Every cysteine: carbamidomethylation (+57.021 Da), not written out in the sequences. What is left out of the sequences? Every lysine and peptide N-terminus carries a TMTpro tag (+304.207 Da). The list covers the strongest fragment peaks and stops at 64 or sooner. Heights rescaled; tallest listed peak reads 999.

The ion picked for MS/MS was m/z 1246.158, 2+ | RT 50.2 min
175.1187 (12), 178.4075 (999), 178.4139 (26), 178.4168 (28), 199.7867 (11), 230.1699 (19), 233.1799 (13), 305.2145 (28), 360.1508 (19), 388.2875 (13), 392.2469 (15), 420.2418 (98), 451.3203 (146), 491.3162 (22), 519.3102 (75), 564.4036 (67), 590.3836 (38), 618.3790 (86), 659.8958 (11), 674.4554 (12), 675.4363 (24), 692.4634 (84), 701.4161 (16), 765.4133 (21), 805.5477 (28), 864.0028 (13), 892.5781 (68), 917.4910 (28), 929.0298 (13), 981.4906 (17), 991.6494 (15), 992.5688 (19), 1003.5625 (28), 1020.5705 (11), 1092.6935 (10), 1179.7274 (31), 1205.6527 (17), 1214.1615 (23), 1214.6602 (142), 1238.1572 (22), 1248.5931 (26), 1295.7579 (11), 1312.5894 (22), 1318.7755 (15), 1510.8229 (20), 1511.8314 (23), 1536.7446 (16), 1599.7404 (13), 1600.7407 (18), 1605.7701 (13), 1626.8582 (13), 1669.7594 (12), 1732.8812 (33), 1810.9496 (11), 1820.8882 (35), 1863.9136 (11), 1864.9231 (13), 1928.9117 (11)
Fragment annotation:
451.3203 y1 +K
564.4036 y2 +I
692.4634 y3 +Q
805.5477 y4 +I
892.5781 y5 +S
991.6494 y6 +V
1092.6935 y7 +T
1179.7274 y8 +S
1510.8229 y11 +SED
420.2418 b1 +D
519.3102 b2 +V
618.3790 b3 +V
765.4133 b4 +M[+15.9949]
981.4906 b6 +TD
1312.5894 b9 +SED
1599.7404 b12 +STV
674.4554 y3-H2O
675.4363 y3-NH3
701.4161 b4-CH4SO
917.4910 b6-CH4SO
1248.5931 b9-CH4SO
1863.9136 b15-CH4SO
392.2469 a1
491.3162 a2
590.3836 a3
1214.1615 prec-CH4SO^2+
305.2145 intact tag
1511.8314 y11 13C
1600.7407 b12 13C
1864.9231 b15-CH4SO 13C
Putative peptide: DVVM[+15.9949]TDSEDSTVSIQIK (confidence 99%)
Modifications: oxidation on M4; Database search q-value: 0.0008; Protein: Protein O-GlcNAcase (OGA, O60502); Species: Homo sapiens; Measured neutral mass: 2490.301 Da

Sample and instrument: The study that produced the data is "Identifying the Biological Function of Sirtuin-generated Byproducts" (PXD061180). Sampled organism(s): Homo sapiens. Sample details: strain: HCT116; material: cell lysate; extract: soluble fraction after 48-58 °C heat gradient; multiplexed treatments: water control, O-acetyl-ADP-ribose, ADP-ribose, nicotinamide, NAD, AMP (1 mM each). Peptides were produced with trypsin as the protease. Peptides were fragmented with HCD and the spectra were recorded on Orbitrap Fusion Lumos.